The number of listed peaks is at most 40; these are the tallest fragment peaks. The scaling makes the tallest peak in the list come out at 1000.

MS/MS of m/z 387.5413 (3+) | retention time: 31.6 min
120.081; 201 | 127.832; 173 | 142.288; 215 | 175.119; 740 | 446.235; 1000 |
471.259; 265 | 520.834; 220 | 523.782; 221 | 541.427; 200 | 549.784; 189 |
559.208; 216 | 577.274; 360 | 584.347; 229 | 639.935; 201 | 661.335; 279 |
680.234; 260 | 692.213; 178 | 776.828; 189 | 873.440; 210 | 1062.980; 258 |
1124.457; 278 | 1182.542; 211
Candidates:
1. DKVQLMAAER [90%]
Modifications: none
Calculated monoisotopic mass: 1159.6019 Da
Precursor mass error: +0.1 ppm
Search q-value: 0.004
Organism: Homo sapiens
Order not shown by the fragments: D1-Q4, A7-E9
Annotation:
175.119 → y1
446.235 → y4
577.274 → y5
471.259 → b4
584.347 → b5

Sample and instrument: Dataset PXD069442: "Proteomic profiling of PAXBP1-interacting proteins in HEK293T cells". Species: Homo sapiens. The sample: strain: HEK293T; material: cells; extract: in-gel tryptic digest of gel slices. Digestion enzyme: trypsin. Setup: Orbitrap Fusion, HCD.